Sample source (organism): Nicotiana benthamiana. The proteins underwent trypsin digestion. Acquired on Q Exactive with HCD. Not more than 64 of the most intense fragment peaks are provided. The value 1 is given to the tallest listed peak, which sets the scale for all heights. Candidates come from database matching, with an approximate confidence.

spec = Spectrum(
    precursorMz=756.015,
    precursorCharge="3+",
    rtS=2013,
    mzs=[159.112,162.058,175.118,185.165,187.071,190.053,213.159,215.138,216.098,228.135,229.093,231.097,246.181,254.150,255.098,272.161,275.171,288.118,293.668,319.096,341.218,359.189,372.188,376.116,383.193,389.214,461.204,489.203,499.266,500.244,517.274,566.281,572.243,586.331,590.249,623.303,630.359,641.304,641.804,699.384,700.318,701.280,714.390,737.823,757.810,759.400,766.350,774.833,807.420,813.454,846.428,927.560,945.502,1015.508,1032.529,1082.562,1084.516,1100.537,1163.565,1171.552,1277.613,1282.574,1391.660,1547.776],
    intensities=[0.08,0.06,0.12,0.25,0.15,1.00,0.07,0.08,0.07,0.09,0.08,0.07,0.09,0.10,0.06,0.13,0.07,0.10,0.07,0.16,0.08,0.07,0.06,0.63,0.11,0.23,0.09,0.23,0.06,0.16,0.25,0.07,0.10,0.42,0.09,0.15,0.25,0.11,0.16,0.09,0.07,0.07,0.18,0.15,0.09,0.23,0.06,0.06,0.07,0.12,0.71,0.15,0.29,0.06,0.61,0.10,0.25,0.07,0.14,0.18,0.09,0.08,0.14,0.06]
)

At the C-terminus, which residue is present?
Lysine, i.e. K.

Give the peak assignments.
275.17 -> y2, 389.21 -> y3, 517.27 -> y4, 630.36 -> y5, 759.40 -> y6, 846.43 -> y7, 945.50 -> y8, 1032.53 -> y9, 1163.57 -> y10, 1277.61 -> y11, 1391.66 -> y12, 190.05 -> b1, 319.10 -> b2, 376.12 -> b3, 489.20 -> b4, 590.25 -> b5, 372.19 -> y3-NH3, 499.27 -> y4-H2O, 500.24 -> y4-NH3, 1015.51 -> y9-NH3, 255.10 -> b2-CH4SO, 572.24 -> b5-H2O, 701.28 -> b6-H2O, 162.06 -> a1, 461.20 -> a4, 187.07 -> int. EG, 215.14 -> int. IT, 229.09 -> int. NN, 231.10 -> int. TE, 254.15 -> int. GIT-H2O, 272.16 -> int. GIT, 288.12 -> int. TEG

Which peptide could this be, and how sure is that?
[Acetyl]-M[Oxidation]EGITEGVNNMSVSEIQNQK - 0.99

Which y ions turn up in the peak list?
y2, y3, y4, y5, y6, y7, y8, y9, y10, y11 and y12.

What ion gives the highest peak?
m/z 190.053 corresponds to b1, i.e. the first residue (M), charge 1+.

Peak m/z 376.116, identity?
The m/z 376.116 peak is b3, meaning the first 3 residues (MEG), charge 1+.